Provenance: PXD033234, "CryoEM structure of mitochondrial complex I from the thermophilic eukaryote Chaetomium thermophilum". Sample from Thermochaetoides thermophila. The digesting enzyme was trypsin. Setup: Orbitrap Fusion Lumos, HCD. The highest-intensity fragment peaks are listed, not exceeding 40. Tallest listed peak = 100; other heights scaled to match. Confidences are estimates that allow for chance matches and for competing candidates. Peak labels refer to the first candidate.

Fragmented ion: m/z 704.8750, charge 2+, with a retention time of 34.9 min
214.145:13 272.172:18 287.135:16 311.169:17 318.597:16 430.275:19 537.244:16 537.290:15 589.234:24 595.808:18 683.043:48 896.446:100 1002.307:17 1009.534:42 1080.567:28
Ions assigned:
430.28,y4
896.45,y8
1009.53,y9 +L
1080.57,y10 +A
595.81,y11-H2O++
311.17,b3-H2O
287.14,internal SQA
What it could be: {"ISQALSTYDAAIR": "90%"}
Mass error: -0.2 ppm; Matched intensity: 59%; Bonds covered: 4 of 12; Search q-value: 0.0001; From protein: Putative oxysterol-binding protein (CTHT_0014900, G0S1U9); Protein positions: 634-646; Observed mass: 1407.735 Da; Order not fixed by the main ion series: I1-Q3, S6-D9, A10-R13